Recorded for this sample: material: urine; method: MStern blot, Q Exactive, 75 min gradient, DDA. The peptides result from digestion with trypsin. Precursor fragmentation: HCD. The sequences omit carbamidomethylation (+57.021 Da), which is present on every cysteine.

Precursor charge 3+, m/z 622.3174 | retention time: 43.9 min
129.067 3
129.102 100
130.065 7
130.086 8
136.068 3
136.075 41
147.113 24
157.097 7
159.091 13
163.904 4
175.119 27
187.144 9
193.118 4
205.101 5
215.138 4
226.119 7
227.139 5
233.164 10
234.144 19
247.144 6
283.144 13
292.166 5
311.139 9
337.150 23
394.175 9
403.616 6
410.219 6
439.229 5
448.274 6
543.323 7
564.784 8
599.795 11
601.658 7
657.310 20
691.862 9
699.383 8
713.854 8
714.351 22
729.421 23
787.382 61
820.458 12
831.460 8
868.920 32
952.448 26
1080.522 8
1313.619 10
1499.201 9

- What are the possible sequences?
  KYFIDFVARETTCSK
Assignment confidence: 90%

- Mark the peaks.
  129.102: y(1)-H2O, 787.382: y(13)^2, 136.075: Imm-Y, 868.920: y(14)^2, 952.448: y(8), 147.113: y(1), 657.310: y(11)^2, 234.144: y(2), 283.144: internal YF-CO, 599.795: y(10)^2, 1313.619: y(11), 394.175: y(3), 311.139: internal YF, 130.086: y(1)-NH3, 713.854: y(12)^2, 247.144: internal FV, 439.229: b(3), 292.166: b(2)

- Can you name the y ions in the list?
  y1, y2, y3, y8, y10, y11, y12, y13 and y14.

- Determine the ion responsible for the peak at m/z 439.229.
  At m/z 439.229: b(3), corresponding to the first 3 residues (KYF), charge 1+.